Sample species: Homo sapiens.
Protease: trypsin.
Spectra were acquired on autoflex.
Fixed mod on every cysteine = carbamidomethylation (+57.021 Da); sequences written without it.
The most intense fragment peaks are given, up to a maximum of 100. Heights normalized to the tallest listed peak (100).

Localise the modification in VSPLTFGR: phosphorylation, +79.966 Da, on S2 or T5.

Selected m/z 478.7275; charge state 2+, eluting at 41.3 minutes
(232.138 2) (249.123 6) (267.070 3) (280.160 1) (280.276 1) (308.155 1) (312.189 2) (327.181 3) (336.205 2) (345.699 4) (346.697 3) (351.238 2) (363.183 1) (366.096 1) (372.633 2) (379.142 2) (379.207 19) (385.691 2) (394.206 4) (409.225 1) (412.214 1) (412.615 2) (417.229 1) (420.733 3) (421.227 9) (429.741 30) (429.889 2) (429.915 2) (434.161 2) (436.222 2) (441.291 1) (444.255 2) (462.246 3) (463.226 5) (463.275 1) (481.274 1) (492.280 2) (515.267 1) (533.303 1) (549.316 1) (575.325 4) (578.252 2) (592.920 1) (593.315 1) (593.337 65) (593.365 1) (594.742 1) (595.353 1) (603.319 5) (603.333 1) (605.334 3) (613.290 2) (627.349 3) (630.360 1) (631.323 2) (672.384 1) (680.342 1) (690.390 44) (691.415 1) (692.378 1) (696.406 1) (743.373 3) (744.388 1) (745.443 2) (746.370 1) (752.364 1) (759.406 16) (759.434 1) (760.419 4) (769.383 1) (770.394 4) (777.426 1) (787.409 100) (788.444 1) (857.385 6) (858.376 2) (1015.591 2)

Putting the modification on S2 matches y6++ at 345.699, y5 at 593.337 and y6 at 690.390; putting it on T5 does not. S2 is the site: VS[Phospho]PLTFGR.

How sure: secure, 98%
Fragment matches:
232.138 → y2 +GR
379.207 → y3 +F
593.337 → y5 +LT
690.390 → y6 +P
345.699 → y6++
857.385 → y7 +S[Phospho]
267.070 → b2 +VS[Phospho]
578.252 → b5 +PLT
462.246 → y4-H2O
463.226 → y4-NH3
575.325 → y5-H2O
672.384 → y6-H2O
759.406 → y7-H3PO4
627.349 → b6-H3PO4
429.741 → p-H3PO4++
249.123 → int(TF)
312.189 → int(PLT)